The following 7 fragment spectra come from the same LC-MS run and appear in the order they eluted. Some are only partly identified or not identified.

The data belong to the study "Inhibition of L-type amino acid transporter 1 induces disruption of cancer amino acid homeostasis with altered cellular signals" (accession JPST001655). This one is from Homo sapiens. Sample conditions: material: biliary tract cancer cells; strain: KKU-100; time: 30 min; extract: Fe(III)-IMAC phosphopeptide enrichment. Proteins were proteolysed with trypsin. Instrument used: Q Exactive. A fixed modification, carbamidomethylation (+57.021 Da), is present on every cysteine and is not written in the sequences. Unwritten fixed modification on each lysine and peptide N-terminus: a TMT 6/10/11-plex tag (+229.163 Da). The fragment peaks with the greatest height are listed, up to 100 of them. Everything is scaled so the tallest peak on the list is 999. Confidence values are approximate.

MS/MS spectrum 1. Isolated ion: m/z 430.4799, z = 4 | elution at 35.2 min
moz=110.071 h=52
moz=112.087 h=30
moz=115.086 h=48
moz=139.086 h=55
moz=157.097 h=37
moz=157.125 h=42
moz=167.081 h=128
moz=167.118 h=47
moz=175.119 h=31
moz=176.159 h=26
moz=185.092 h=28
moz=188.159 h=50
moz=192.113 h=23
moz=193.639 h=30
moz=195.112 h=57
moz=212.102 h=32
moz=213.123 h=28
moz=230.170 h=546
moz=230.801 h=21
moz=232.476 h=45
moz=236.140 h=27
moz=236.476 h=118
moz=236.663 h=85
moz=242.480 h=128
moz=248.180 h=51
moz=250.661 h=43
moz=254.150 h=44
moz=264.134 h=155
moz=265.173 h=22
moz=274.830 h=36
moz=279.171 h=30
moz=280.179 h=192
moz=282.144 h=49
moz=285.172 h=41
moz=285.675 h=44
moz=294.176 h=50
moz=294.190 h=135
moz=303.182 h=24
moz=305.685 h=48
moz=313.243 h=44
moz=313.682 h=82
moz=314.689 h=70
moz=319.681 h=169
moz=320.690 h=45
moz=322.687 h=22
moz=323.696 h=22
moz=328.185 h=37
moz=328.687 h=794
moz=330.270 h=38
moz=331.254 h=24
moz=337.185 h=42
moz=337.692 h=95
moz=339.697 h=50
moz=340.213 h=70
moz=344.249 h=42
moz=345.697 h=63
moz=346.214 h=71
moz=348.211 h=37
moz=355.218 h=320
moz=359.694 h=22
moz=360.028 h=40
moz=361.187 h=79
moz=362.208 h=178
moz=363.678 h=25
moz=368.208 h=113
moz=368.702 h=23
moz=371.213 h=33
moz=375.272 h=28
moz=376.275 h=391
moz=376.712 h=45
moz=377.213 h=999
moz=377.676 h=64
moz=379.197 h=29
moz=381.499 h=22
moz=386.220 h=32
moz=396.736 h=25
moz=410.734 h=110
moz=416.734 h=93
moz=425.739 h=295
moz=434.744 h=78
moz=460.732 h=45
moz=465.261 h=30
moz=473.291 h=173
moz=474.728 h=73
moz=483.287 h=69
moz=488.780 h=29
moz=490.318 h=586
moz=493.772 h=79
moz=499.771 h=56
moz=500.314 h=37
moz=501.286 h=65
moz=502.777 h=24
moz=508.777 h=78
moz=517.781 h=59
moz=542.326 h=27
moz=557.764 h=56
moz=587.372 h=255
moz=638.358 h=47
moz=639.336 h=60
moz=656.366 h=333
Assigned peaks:
112.087 → R-NH3 immonium
157.097 → internal PS-CO
167.081 → internal PS-H2O
167.118 → internal PP-CO
185.092 → internal PS
193.639 → b1++
195.112 → internal PP
212.102 → internal PN
230.170 → intact tag
250.661 → b2++
264.134 → internal PPS-H2O
282.144 → internal PPS
285.172 → b3-H2O++
285.675 → y3-NH3++
294.176 → b3++
294.190 → y3++
328.687 → b4-H3PO4++
376.275 → y1
377.213 → b5-H3PO4++
377.676 → b4++
379.197 → internal PPPS
425.739 → b6-H3PO4++
473.291 → y2-NH3
474.728 → b6++
483.287 → y7++
490.318 → y2
500.314 → b2
517.781 → b8-H3PO4++
557.764 → b8-H2O++
587.372 → y3
656.366 → b4-H3PO4
Best hit: RNSS(+79.97)PPPSPNK (confidence 75%) or RNS(+79.97)SPPPSPNK (confidence 20%)
The peaks do not settle the modification site.

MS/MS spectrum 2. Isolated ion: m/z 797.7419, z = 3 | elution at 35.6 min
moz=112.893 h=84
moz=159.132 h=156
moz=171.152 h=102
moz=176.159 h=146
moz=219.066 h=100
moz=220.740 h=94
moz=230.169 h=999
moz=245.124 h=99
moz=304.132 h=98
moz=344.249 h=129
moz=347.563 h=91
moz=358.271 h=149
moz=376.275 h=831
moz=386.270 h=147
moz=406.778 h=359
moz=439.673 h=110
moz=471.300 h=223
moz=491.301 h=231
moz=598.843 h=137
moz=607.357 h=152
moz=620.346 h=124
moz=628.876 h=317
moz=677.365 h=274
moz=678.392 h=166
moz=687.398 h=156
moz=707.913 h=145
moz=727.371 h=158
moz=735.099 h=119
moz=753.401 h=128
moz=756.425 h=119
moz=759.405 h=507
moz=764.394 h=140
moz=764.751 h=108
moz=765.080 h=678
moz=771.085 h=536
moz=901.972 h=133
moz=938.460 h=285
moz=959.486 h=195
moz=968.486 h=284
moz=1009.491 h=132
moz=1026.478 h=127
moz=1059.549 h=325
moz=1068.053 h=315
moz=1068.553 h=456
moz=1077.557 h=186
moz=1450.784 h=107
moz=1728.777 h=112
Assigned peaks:
230.169 → intact tag
376.275 → y1
386.270 → b1
406.778 → b3-H3PO4++
471.300 → b4-H3PO4++
491.301 → y2
607.357 → b8-H3PO4++
620.346 → y3
677.365 → y4
678.392 → b10-H3PO4++
764.394 → y5
765.080 → precursor-H3PO4+++
901.972 → b15-H3PO4++
938.460 → y7
959.486 → b16-H3PO4++
1009.491 → y8
Best hit: RKS(+79.97)EAGSGAASSSGEDK (confidence 98%)

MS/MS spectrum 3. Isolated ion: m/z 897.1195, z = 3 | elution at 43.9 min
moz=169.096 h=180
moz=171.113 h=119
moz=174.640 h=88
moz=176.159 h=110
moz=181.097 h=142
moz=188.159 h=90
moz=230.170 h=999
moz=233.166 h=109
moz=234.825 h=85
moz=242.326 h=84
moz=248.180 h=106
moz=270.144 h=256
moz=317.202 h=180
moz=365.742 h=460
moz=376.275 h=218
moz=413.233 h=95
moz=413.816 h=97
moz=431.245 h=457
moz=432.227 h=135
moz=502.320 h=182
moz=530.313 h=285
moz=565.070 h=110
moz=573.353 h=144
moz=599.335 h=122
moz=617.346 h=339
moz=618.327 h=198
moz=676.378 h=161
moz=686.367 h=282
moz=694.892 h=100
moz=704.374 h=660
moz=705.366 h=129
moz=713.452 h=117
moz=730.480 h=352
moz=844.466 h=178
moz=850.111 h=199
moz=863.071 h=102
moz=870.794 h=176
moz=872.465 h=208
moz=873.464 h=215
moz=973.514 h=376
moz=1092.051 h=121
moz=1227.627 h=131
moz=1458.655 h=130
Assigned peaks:
169.096 → internal PA
230.170 → intact tag
270.144 → internal PAT
317.202 → b1
365.742 → y4++
376.275 → y1
413.233 → b2-H2O
431.245 → b2
502.320 → a3
530.313 → b3
599.335 → b4-H2O
617.346 → b4
676.378 → a5
686.367 → b5-H2O
704.374 → b5
713.452 → y4-NH3
730.480 → y4
872.465 → b7
873.464 → b7 iso1
973.514 → b8
Best hit: SNVSSPATPTASSSSSTT(+79.97)PTRK (confidence 40%) or SNVSSPATPTASSSSS(+79.97)TTPTRK (confidence 10%) or SNVSSPATPTASSSS(+79.97)STTPTRK (confidence 10%) or SNVSSPATPTASS(+79.97)SSSTTPTRK (confidence 5%) or other (confidence 35%)
The peaks do not settle the modification site.

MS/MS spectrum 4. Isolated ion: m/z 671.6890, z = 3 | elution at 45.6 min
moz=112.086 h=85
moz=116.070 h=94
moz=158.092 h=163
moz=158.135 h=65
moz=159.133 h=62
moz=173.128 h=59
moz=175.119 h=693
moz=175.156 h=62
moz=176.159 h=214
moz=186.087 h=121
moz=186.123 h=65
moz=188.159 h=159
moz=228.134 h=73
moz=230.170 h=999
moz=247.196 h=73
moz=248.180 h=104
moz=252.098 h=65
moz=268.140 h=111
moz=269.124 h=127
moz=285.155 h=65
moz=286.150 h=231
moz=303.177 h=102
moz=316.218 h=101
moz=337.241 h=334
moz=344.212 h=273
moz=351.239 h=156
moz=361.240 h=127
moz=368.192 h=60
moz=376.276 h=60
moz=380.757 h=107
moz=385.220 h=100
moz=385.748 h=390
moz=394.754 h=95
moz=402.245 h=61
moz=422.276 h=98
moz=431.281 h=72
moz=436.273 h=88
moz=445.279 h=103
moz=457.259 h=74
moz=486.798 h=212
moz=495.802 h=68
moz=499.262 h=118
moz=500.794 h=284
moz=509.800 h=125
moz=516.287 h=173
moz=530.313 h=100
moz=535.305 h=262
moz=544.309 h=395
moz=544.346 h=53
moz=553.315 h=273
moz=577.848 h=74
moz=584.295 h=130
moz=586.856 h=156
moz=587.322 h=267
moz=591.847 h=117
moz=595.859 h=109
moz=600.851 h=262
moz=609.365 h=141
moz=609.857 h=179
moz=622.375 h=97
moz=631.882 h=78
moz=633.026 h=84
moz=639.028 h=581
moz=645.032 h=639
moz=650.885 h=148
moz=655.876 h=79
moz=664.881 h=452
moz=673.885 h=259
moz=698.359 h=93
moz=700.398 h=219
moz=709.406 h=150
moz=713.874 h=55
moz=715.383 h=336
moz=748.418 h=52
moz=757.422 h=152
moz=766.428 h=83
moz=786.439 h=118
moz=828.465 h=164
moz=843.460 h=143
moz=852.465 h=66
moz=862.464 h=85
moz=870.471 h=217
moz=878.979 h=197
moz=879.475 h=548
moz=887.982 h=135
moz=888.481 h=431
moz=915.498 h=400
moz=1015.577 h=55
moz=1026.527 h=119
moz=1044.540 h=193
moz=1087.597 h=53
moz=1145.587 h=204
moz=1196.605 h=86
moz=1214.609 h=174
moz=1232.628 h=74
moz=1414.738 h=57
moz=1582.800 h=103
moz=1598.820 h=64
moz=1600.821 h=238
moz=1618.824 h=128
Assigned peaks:
112.086 → R-NH3 immonium
158.092 → y1-NH3
175.119 → y1
186.087 → internal AN
228.134 → internal VQ
230.170 → intact tag
285.155 → internal ANV
286.150 → y2-NH3
303.177 → y2
316.218 → a1
344.212 → b1
351.239 → b2++
385.220 → y3-NH3
385.748 → b3-H3PO4++
402.245 → y3
436.273 → b4-H3PO4++
499.262 → y4-NH3
500.794 → b5-H3PO4++
516.287 → y4
544.309 → b6-H3PO4++
584.295 → b6-H2O++
587.322 → y5
600.851 → b7-H3PO4++
639.028 → precursor-H3PO4+++
664.881 → b8-H3PO4++
698.359 → y6-NH3
700.398 → b9-H3PO4++
713.874 → b8++
715.383 → y6
757.422 → b10-H3PO4++
786.439 → y12-H3PO4++
828.465 → y7
915.498 → y8
1026.527 → y9-H2O
1044.540 → y9
1145.587 → y10
1214.609 → y11-H3PO4
Best hit: NKS(+79.97)TESLQANVQR (confidence 95%)

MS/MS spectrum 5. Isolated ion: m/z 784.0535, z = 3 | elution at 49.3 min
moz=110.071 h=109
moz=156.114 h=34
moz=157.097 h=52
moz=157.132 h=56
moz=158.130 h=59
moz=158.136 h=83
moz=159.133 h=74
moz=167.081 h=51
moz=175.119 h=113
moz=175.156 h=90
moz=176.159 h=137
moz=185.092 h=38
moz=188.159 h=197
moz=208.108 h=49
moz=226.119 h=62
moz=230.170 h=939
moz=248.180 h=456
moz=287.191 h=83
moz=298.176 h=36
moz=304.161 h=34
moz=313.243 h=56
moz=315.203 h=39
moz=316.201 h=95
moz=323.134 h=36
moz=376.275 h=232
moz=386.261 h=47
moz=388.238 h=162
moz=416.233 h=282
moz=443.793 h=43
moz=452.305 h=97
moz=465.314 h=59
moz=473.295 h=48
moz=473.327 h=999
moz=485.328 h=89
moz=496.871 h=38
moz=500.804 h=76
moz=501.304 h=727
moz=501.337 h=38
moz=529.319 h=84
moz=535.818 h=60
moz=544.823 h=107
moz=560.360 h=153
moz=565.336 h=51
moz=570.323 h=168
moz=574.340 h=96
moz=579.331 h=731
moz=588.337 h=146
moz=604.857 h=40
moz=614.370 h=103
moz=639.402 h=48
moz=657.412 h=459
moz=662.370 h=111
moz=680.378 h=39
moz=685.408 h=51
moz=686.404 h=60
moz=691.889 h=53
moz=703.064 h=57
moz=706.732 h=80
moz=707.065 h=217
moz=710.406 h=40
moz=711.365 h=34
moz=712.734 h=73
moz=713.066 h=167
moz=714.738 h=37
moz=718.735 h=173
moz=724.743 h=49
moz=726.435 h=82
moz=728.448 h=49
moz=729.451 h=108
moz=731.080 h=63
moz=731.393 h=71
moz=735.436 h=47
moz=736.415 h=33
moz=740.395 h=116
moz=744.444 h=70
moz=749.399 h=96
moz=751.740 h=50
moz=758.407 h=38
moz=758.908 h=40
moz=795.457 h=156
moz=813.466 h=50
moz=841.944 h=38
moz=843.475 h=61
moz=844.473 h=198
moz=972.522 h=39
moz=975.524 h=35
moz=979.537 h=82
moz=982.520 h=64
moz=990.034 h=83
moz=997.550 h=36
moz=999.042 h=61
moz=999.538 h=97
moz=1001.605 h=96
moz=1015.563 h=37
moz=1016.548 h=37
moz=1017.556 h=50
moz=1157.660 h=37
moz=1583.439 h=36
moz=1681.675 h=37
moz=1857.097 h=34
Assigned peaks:
230.170 → intact tag
287.191 → b1
376.275 → y1
388.238 → a2
416.233 → b2
443.793 → b4++
473.327 → y2
501.304 → b5++
529.319 → b3
535.818 → b6-H2O++
544.823 → b6++
560.360 → y3
579.331 → b7-H3PO4++
639.402 → y4-H2O
657.412 → y4
726.435 → y5-H2O
744.444 → y5
813.466 → y6-H3PO4
997.550 → y8-H3PO4
1001.605 → b5
1157.660 → b7-H3PO4
Best hit: GEIKDSS(+79.97)PSS(+79.97)SPSPK (confidence 45%) or GEIKDSS(+79.97)PSSS(+79.97)PSPK (confidence 20%) or GEIKDSS(+79.97)PS(+79.97)SSPSPK (confidence 15%) or GEIKDS(+79.97)SPSS(+79.97)SPSPK (confidence 10%)
The peaks do not settle the modification site.

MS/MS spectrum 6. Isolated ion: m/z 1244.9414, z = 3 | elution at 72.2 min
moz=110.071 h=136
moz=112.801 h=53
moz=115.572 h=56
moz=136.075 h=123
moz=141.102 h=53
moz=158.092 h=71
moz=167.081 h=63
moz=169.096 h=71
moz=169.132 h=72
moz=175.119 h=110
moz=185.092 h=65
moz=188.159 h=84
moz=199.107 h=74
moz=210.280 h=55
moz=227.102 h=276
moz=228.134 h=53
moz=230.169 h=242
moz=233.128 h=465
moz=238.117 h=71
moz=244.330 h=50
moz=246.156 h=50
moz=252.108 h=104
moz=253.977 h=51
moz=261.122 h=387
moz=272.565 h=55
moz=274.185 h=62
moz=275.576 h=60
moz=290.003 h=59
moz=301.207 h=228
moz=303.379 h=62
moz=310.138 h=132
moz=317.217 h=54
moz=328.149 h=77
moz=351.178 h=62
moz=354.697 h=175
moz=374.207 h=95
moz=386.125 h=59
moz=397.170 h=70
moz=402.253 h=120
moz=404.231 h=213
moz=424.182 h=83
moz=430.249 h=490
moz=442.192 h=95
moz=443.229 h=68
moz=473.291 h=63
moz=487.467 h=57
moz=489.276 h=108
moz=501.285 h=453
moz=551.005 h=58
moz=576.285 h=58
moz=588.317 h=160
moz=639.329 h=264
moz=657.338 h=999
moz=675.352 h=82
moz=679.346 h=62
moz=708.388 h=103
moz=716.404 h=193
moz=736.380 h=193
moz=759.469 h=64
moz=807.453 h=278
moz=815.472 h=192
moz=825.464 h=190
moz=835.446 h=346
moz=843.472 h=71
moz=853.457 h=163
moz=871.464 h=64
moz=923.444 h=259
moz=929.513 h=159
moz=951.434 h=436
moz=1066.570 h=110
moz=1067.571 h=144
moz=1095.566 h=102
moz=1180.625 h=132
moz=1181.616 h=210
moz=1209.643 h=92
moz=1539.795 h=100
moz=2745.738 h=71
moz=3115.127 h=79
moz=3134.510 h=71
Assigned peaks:
110.071 → H immonium
136.075 → Y immonium
141.102 → internal PA-CO
158.092 → y1-NH3
167.081 → internal SP-H2O
169.096 → internal PA
175.119 → y1
185.092 → internal SP
199.107 → internal PE-CO
227.102 → internal PE
228.134 → internal NL
230.169 → intact tag
233.128 → internal PY-CO
252.108 → internal NH
261.122 → internal PY
274.185 → y2
301.207 → b1
310.138 → internal PET-H2O
328.149 → internal PET
351.178 → internal VNH
374.207 → internal PYL
402.253 → a2
430.249 → b2
442.192 → internal PETN
473.291 → a3
489.276 → y4
501.285 → b3
588.317 → b4
657.338 → b5-H3PO4
716.404 → y6
815.472 → y7
853.457 → b7-H3PO4
923.444 → a7
929.513 → y8
951.434 → b7
1066.570 → y9
1067.571 → y9 iso1
1180.625 → y10
1539.795 → b13-H3PO4
Best hit: AEASS(+79.97)PVPYLSPETNPASSTSAVNHNVNLTNVR (confidence 90%)

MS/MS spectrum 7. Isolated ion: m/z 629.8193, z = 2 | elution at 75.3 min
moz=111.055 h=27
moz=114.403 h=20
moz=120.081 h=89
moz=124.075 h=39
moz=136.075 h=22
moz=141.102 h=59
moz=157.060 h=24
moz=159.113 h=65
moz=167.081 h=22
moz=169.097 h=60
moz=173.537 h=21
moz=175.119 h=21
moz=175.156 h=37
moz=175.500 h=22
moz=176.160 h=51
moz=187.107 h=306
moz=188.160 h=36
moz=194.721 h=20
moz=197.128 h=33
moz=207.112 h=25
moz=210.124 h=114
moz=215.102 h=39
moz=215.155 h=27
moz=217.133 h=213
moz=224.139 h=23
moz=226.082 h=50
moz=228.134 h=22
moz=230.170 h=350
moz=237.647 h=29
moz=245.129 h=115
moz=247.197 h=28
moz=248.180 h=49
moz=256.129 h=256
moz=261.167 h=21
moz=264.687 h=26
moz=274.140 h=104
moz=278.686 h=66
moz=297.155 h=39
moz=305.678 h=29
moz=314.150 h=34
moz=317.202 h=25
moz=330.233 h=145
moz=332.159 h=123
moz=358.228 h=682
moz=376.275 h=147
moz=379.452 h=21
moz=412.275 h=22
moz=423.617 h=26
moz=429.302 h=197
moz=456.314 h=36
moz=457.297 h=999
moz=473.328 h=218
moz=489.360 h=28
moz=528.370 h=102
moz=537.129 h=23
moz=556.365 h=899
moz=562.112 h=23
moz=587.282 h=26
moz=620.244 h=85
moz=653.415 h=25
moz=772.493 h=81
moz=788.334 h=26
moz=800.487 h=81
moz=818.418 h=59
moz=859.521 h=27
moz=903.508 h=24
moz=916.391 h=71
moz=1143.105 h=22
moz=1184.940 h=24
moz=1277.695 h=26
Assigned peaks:
120.081 → F immonium
187.107 → y2-H2O
197.128 → internal VP
217.133 → internal PF-CO
230.170 → intact tag
245.129 → internal PF
274.140 → y3-H2O
330.233 → a1
358.228 → b1
429.302 → a2
457.297 → b2
528.370 → a3
556.365 → b3
653.415 → b4
772.493 → a5
800.487 → b5
Best hit: QVVPFS(+79.97)SSV (confidence 35%) or QVVPFSS(+79.97)SV (confidence 35%) or QVVPFSSS(+79.97)V (confidence 20%)
The peaks do not settle the modification site.